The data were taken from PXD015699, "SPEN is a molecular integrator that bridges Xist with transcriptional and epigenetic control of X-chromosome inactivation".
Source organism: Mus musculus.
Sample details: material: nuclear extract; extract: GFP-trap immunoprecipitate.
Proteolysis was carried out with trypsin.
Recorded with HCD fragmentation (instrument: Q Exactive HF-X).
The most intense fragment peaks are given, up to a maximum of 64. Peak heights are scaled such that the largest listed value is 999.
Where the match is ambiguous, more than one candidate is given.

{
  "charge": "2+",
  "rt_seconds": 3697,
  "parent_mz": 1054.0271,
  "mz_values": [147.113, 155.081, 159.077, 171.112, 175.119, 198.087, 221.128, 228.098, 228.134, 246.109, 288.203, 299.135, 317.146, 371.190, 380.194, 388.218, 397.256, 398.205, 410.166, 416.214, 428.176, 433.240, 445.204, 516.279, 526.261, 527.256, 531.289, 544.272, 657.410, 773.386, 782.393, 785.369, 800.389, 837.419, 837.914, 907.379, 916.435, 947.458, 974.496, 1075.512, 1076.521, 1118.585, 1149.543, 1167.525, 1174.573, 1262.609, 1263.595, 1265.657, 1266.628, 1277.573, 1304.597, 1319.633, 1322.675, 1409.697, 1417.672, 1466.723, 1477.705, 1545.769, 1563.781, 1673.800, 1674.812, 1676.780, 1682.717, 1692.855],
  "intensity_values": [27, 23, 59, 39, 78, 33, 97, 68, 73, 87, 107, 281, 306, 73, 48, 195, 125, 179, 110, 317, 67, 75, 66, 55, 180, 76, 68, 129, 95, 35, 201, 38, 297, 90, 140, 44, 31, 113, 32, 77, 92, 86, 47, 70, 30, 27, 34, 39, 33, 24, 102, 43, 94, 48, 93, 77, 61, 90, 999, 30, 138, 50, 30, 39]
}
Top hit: TGSAVQPGSGFSGTTDFIHLK
Probability: 99%
PTMs: none
Formula: C93H143N25O31
Monoisotopic mass: 2106.0382 Da
Precursor error: +0.7 ppm
Intensity explained: 65%
Protein: Probable JmjC domain-containing histone demethylation protein 2C (Jmjd1c, Q69ZK6)
Location: 1274-1294
Measured neutral mass: 2106.040 Da
Order not shown by the fragments: T1-G2, S12-D16, F17-I18, H19-L20
What each peak is: 147.113 [y1], 155.081 [int PG], 159.077 [b2], 171.112 [int AV], 228.098 [b3-H2O], 228.134 [int VQ], 246.109 [b3], 299.135 [b4-H2O], 317.146 [b4], 388.218 [a5], 397.256 [y3], 398.205 [b5-H2O], 416.214 [b5], 516.279 [a6], 526.261 [b6-H2O], 544.272 [b6], 657.410 [y5], 773.386 [y15-H2O++], 782.393 [y15++], 837.419 [y16-H2O++], 837.914 [y16-NH3++], 1118.585 [y10], 1265.657 [y11], 1322.675 [y12], 1409.697 [y13], 1466.723 [y14], 1545.769 [y15-H2O], 1563.781 [y15], 1674.812 [y16-NH3]
Another precursor seems to contribute: TFSGSVSHLGESNSYQGTGSVQFPGDQDLR, charge 3, m/z 1053.15; its peaks: 175.119 [y1], 288.203 [y2], 531.289 [y4], 800.389 [y7], 947.458 [y8], 1075.512 [y9]